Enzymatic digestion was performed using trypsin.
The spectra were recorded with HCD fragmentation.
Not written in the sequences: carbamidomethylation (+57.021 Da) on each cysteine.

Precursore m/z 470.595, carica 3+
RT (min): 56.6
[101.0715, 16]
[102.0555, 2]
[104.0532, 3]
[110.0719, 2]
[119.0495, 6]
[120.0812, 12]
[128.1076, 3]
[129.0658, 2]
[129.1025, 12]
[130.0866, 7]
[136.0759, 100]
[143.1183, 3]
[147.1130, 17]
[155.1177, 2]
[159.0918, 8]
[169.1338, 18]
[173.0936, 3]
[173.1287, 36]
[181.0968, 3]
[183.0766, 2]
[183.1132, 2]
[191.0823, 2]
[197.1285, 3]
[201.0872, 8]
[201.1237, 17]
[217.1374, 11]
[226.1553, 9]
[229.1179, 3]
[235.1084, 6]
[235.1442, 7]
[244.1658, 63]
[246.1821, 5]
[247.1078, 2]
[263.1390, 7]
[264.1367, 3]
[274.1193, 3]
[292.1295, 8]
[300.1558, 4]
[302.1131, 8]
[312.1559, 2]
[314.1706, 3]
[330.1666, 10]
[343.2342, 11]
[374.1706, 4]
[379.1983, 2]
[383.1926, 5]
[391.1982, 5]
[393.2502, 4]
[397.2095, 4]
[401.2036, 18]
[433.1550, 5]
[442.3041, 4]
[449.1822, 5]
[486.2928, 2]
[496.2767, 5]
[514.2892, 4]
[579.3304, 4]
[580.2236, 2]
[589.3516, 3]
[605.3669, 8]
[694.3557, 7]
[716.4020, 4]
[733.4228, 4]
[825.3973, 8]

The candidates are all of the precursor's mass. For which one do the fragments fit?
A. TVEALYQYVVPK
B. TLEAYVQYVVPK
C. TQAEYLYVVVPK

The peptide is TVEALYQYVVPK (A). Series b and y, matched ions: 10 for A, 6 for B and 4 for C.

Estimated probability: 99%
Fragment ions:
147.1130 y1
244.1658 y2
343.2342 y3
442.3041 y4
605.3669 y5
733.4228 y6
201.1237 b2
330.1666 b3
401.2036 b4
514.2892 b5
129.1025 y1-H2O
130.0866 y1-NH3
226.1553 y2-H2O
716.4020 y6-NH3
183.1132 b2-H2O
312.1559 b3-H2O
383.1926 b4-H2O
496.2767 b5-H2O
173.1287 a2
486.2928 a5
169.1338 int. VP-CO
173.0936 int. EA-CO
183.0766 int. EA-H2O
197.1285 int. VP
201.0872 int. EA
229.1179 int. VE
235.1442 int. YV-CO
263.1390 int. YV
264.1367 int. YQ-CO
292.1295 int. YQ
300.1558 int. VEA
314.1706 int. EAL
391.1982 int. QYV
101.0715 Imm-Q
102.0555 Imm-E
136.0759 Imm-Y